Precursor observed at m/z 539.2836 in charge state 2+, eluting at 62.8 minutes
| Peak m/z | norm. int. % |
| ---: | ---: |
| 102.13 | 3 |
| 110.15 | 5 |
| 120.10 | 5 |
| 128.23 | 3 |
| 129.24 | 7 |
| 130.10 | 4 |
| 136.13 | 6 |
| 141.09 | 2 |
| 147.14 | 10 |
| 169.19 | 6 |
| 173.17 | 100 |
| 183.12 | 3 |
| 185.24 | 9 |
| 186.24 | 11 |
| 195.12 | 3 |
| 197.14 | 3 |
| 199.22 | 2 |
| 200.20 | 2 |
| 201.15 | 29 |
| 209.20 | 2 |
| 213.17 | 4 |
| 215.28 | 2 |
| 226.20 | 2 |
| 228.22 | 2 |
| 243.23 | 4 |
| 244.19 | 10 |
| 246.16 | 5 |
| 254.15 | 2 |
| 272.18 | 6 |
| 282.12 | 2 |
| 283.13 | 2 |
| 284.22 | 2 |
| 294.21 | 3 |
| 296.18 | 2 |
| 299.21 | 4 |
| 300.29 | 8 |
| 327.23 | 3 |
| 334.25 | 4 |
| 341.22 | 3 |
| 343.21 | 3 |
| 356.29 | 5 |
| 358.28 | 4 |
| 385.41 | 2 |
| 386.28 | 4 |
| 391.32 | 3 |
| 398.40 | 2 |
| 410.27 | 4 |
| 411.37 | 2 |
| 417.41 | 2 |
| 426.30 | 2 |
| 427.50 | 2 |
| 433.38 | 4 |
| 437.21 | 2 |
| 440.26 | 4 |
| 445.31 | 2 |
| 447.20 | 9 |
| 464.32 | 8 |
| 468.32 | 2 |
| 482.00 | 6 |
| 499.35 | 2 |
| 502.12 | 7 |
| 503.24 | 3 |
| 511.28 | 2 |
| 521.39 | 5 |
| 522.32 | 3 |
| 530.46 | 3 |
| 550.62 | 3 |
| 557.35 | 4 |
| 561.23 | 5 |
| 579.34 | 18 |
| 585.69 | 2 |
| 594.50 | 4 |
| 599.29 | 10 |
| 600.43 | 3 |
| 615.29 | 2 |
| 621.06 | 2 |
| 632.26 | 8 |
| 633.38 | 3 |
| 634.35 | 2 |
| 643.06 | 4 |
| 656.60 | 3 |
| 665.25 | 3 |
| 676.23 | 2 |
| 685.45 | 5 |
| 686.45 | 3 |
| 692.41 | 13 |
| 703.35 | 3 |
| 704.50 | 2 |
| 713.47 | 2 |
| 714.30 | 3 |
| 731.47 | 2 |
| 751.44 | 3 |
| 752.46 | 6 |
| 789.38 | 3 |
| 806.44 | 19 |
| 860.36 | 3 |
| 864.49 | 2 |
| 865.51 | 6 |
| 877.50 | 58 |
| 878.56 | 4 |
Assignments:
  147.14 y(1)
  246.16 y(2)
  464.32 y(3)
  579.34 y(4)
  692.41 y(5)
  806.44 y(6)
  877.50 y(7)
  201.15 b(2)
  272.18 b(3)
  386.28 b(4)
  499.35 b(5)
  228.22 y(2)-18
  447.20 y(3)-17
  789.38 y(6)-17
  183.12 b(2)-18
  254.15 b(3)-18
  173.17 a(2)
  244.19 a(3)
  878.56 y(7) M+1
Peptide call: SIANIDW(diox)VK, fairly confident, 90%
Modifications: dioxidation on W7 | Monoisotopic mass: 1076.5502 Da | Matched intensity: 51% | Species: Salmonella phage | Neutral mass: 1076.553 Da | Residues the ladder does not order: S1-I2

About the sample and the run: The origin of the sample is Salmonella phage SPN3US. The study asks whether mass spectrometry can characterise the proteome of the giant Salmonella phage SPN3US during liquid infection of Salmonella Typhimurium. Cultures were infected with phage or mock-infected with buffer and sampled at several time points after infection. Whole-cell proteins were separated by SDS-PAGE and each lane was cut into slices for LC-MS/MS. Digestion was done with trypsin. Instrument = Orbitrap Fusion Lumos. Fragment tolerance: 0.5 m/z.